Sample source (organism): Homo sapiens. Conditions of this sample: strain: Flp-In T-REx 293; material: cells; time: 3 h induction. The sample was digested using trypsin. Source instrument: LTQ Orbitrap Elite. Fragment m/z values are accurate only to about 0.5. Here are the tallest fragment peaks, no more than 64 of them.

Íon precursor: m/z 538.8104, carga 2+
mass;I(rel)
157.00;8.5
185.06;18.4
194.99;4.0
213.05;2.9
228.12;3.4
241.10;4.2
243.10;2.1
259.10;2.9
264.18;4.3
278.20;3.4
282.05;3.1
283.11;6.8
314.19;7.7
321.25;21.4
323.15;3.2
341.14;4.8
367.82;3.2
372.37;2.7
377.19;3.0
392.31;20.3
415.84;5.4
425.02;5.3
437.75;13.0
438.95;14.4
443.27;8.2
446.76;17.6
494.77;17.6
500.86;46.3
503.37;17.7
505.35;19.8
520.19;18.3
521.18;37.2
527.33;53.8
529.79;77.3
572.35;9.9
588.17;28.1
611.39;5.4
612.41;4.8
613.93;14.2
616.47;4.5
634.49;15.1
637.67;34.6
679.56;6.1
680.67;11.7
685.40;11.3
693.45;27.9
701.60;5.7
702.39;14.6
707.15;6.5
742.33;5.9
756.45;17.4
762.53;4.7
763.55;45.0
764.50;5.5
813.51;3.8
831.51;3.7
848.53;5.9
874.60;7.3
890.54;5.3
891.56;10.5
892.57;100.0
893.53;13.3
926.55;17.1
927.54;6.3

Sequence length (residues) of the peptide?
The peptide is 10 residues long.

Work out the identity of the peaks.
y2 = 264.18; y3 = 321.25; y4 = 392.31; y5 = 505.35; y6 = 634.49; y7 = 763.55; y8 = 892.57; y8++ = 446.76; y9++ = 503.37; b2 = 185.06; b3 = 314.19; b4 = 443.27; b5 = 572.35; b6 = 685.40; b7 = 756.45; b8 = 813.51; b9 = 926.55; y6-H2O = 616.47; y8-H2O = 874.60; precursor-H2O++ = 529.79; y7 iso1 = 764.50; y8 iso1 = 893.53; b9 iso1 = 927.54

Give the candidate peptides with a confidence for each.
ALEEELAGLK(+4) (prob. 99%)